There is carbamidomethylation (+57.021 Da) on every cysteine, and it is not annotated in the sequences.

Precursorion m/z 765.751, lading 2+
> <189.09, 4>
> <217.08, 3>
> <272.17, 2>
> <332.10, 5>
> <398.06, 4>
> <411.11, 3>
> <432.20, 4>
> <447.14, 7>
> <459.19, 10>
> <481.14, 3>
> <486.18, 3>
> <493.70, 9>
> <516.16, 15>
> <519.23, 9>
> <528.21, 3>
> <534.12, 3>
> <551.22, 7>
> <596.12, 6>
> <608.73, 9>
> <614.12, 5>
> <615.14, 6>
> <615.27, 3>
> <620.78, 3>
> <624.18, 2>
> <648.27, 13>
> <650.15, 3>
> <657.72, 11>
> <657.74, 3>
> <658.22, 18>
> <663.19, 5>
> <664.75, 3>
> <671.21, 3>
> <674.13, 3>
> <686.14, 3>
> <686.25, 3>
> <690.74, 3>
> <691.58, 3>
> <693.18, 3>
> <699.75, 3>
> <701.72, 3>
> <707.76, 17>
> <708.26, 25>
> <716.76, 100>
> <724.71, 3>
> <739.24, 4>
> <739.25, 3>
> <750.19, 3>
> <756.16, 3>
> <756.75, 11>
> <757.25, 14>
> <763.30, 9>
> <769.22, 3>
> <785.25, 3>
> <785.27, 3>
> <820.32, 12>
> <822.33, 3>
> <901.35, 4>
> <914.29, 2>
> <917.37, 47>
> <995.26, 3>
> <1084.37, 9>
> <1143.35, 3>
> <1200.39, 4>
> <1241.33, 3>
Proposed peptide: SEDDS[Phospho]PGDESCPR
Estimated probability: 0.99
Other possibilities: none
Mods: phosphorylation on S5; Elemental formula: C54H84N17O31PS; Monoisotopic mass: 1529.4977 Da; Matched intensity: 72%; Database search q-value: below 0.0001; Taxon: Homo sapiens; Neutral mass: 1529.487 Da; Order taken from the database: S1-E2, P12-R13
Marked peaks: 272.17: y2; 432.20: y3; 519.23: y4; 648.27: y5; 763.30: y6; 820.32: y7; 917.37: y8; 459.19: y8^2; 1084.37: y9; 657.72: y11^2; 217.08: b2; 332.10: b3; 447.14: b4; 614.12: b5; 493.70: y9-H3PO4^2; 551.22: y10-H3PO4^2; 608.73: y11-H3PO4^2; 516.16: b5-H3PO4; 596.12: b5-H2O; 693.18: b6-H2O; 750.19: b7-H2O; 785.25: b8-H3PO4; 914.29: b9-H3PO4; 1241.33: b11-H2O; 189.09: a2; 716.76: precursor-H3PO4^2; 756.75: precursor-H2O^2; 757.25: precursor-NH3^2; 398.06: DDS[Phospho] internal; 486.18: PGDES internal; 658.22: y11^2 M+1

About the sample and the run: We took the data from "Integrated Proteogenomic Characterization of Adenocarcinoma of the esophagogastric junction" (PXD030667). The sample comes from Homo sapiens. Protease: trypsin. The peptides were measured on autoflex.